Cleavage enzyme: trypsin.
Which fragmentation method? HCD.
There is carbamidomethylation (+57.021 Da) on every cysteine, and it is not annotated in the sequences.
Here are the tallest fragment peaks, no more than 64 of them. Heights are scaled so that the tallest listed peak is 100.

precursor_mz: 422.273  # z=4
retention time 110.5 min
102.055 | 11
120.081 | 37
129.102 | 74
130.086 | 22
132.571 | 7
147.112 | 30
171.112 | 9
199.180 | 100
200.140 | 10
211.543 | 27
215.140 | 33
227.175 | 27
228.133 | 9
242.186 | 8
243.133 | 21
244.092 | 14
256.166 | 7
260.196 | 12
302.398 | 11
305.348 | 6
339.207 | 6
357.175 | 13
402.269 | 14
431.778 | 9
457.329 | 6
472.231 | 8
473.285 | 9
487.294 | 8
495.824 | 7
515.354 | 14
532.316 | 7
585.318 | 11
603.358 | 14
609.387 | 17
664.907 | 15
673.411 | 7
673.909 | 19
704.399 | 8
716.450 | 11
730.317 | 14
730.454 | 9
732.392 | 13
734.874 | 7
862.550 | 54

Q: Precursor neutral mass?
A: Result 1685.063 Da; calc: (m/z − 1.00728) × 4.

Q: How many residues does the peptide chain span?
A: Its length is 15 residues.

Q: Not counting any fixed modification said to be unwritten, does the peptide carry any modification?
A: Negative.

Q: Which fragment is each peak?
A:
- 102.055: Imm-E
- 129.102: y1-H2O
- 130.086: y1-NH3
- 147.112: y1
- 199.180: a2
- 200.140: int. NL-CO
- 215.140: int. LE-CO
- 227.175: b2
- 228.133: int. NL
- 242.186: y2-H2O
- 243.133: int. LE
- 244.092: int. EN
- 256.166: int. LAA
- 260.196: y2
- 357.175: int. LEN
- 402.269: y4
- 431.778: y8^2
- 495.824: y9^2
- 515.354: y5
- 532.316: int. PHLLA
- 603.358: int. PHLLAA
- 609.387: y11^2
- 664.907: y12-H2O^2
- 673.909: y12^2
- 730.454: y13^2
- 862.550: y8

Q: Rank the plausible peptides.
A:
1. LILENLKPHLLAALK (0.99)

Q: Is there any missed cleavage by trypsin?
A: No, none.

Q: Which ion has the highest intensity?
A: m/z 199.180 corresponds to a2, i.e. the first 2 residues (LI), charge 1+, minus CO.